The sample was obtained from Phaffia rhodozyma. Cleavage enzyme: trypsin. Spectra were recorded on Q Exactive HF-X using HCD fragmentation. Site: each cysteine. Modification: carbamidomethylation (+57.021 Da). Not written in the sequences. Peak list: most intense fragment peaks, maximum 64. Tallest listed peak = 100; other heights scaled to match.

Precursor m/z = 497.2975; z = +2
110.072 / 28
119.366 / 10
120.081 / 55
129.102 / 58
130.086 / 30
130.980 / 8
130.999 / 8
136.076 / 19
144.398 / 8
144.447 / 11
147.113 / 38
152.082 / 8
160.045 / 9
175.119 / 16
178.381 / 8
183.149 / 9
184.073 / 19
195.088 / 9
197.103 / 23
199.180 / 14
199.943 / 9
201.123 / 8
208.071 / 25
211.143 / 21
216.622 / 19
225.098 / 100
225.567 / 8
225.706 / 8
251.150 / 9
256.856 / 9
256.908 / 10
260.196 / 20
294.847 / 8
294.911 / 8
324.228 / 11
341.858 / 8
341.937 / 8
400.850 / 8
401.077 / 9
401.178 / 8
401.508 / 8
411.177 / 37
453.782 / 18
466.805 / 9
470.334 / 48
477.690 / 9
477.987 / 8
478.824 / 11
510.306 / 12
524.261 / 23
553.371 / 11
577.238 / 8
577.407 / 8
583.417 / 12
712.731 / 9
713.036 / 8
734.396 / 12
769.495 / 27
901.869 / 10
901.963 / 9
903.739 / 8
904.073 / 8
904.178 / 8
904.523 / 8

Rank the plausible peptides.
SHWLPLIK - 99%

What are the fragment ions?
* 110.072 = immonium H
* 129.102 = y1-H2O
* 130.086 = y1-NH3
* 147.113 = y1
* 183.149 = LP-CO internal
* 197.103 = a2
* 211.143 = LP internal
* 225.098 = b2
* 260.196 = y2
* 324.228 = LPL internal
* 411.177 = b3
* 453.782 = y7++
* 470.334 = y4
* 510.306 = WLPL internal
* 524.261 = b4
* 583.417 = y5
* 734.396 = b6
* 769.495 = y6

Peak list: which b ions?
b2, b3, b4 and b6.

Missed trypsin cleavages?
None were missed.

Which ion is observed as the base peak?
Identity of m/z 225.098: b2 - the first 2 residues (SH), charge 1+.